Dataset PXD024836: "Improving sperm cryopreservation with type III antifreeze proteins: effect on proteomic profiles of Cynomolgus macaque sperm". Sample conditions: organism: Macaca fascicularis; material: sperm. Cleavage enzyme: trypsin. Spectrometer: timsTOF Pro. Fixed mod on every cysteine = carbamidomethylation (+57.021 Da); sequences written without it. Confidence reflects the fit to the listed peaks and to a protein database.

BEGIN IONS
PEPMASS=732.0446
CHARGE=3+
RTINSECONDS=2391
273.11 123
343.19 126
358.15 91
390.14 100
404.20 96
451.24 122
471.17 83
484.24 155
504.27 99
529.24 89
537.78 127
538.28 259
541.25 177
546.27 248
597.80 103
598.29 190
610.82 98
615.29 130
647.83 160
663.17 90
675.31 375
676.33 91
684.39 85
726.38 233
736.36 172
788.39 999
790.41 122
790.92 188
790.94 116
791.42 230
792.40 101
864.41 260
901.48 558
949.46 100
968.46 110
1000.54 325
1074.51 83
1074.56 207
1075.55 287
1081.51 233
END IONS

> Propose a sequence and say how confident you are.
EEVKEPPGTNIVILEYAHR (confidence 99%)

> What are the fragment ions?
y4 546.27; y5 675.31; y6 788.39; y7 901.48; y7++ 451.24; y8 1000.54; y14++ 790.41; b3 358.15; b5 615.29; b9++ 484.24; b10 1081.51; b10++ 541.25; b11++ 597.80; y4-NH3 529.24; b9-H2O 949.46; internal-GTN 273.11; y14++ M+1 790.92; y14++ M+2 791.42

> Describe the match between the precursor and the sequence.
Taking 732.0549 as the calculated m/z, the error equals -14.1 ppm.

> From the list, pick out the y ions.
y4, y5, y6, y7, y8 and y14.